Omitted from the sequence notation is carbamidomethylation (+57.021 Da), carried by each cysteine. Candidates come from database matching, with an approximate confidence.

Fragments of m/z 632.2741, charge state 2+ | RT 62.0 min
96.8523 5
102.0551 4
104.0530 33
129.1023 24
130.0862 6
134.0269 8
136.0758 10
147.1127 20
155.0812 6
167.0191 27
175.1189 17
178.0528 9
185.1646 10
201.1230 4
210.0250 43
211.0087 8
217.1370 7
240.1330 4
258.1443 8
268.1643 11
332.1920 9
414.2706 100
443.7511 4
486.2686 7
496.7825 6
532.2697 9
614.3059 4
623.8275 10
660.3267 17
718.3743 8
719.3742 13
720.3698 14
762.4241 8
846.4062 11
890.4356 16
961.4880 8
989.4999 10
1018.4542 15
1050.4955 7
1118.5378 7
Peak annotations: imm E (102.0551), imm M (104.0530), y1-H2O (129.1023), y1-NH3 (130.0862), y1 (147.1127), y2-NH3 (258.1443), y3 (332.1920), y5 (532.2697), y6 (660.3267), y7 (846.4062), y9 (1018.4542)
Likeliest peptide: GGMGDWQAEGQK (prob. 99%)
Calculated monoisotopic mass: 1262.5350 Da; Explained intensity: 28%; Bonds covered: 6 of 11; Protein match: SCP domain-containing protein (PA1139, Q9I4J6); Neutral mass: 1262.534 Da

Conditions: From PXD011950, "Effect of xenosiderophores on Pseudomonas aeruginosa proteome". The sample originates from Pseudomonas aeruginosa PAO1. The sample: strain: PAO1; material: cell lysate; medium: iron-starvation medium. Protein digestion was performed with trypsin. Mass spectrometer used: Q Exactive.